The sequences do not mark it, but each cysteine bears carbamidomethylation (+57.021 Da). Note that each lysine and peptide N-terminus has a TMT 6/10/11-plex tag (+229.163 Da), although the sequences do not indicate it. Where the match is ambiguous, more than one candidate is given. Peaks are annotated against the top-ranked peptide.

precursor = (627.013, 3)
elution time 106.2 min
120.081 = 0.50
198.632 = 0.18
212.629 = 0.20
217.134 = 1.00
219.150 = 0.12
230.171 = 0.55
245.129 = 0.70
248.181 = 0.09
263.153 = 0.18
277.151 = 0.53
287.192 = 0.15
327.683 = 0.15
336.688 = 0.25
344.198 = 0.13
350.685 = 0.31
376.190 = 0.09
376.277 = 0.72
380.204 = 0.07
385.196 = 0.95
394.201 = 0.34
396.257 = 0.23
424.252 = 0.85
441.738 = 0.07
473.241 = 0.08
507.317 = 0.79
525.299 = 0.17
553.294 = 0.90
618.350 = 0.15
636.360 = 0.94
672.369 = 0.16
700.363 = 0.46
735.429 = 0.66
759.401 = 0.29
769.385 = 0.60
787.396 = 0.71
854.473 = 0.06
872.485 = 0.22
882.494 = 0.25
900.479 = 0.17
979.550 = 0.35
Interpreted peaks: 376.277 y1 +K, 507.317 y2 +M, 636.360 y3 +E, 735.429 y4 +V, 882.494 y5 +F, 979.550 y6 +P, 287.192 b1 +G, 424.252 b2 +H, 212.629 b2^2, 553.294 b3 +E, 277.151 b3^2, 700.363 b4 +F, 350.685 b4^2, 787.396 b5 +S, 394.201 b5^2, 900.479 b6 +I, 618.350 y3-H2O, 769.385 b5-H2O, 385.196 b5-H2O^2, 441.738 b6-H2O^2, 396.257 a2, 525.299 a3, 672.369 a4, 759.401 a5, 872.485 a6, 217.134 internal-PF-CO, 245.129 internal-PF, 344.198 internal-PFV, 376.190 internal-FVE, 473.241 internal-PFVE, 120.081 Imm-F, 230.171 whole tag
ID: GHEFSIPFVEMK [firm]
Formula: C82[13C]8H137N17[15N]2O22S
Monoisotopic mass: 1878.0115 Da
Share of listed intensity explained: 93%
Cleavages seen: 11 of 11
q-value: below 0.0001
Order not shown by the fragments: none

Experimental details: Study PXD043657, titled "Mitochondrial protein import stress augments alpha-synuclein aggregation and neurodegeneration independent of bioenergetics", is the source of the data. The sample was prepared from Mus musculus. Conditions of this sample: material: spinal cord, Triton X-100 insoluble fraction; extract: 0.5% Triton X-100 insoluble fraction. The protein sample was treated with trypsin for digestion. Note that the instrument was Orbitrap Fusion Lumos.